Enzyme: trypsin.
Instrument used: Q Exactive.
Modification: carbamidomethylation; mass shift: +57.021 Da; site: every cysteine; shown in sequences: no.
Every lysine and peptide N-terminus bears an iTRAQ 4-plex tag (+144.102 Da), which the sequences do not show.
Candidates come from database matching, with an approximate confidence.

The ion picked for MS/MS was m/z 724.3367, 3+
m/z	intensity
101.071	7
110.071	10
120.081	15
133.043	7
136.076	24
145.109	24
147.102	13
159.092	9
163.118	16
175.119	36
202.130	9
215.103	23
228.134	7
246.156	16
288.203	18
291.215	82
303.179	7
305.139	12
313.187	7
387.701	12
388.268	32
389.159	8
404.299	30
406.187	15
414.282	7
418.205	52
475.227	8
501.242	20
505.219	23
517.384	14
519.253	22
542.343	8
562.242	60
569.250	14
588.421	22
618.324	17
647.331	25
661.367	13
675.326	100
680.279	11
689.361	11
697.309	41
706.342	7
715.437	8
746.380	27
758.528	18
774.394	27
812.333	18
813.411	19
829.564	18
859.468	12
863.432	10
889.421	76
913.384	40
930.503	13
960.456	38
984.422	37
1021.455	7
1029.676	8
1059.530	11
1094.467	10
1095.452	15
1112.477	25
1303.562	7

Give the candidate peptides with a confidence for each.
  CAEGLVDAVQATDQYCAR: very strong, 99%

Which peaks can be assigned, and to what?
Q immonium	101.071
C(cam) immonium	133.043
Y immonium	136.076
cleaved tag	145.109
y1	175.119
internal VD	215.103
internal VQ	228.134
y2	246.156
b1	305.139
y3-NH3	389.159
y3	406.187
b3	505.219
b4	562.242
y4	569.250
a5	647.331
b5	675.326
y5-NH3	680.279
y5	697.309
b6	774.394
y6	812.333
b7	889.421
y7	913.384
b8	960.456
y8	984.422
b9	1059.530
y9-H2O	1094.467
y9-NH3	1095.452
y9	1112.477

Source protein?
Conserved oligomeric Golgi complex subunit 1 (Cog1, Q9Z160), residues 72 to 89; the same sequence is also encoded elsewhere (other genes: 1).

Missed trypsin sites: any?
None were missed.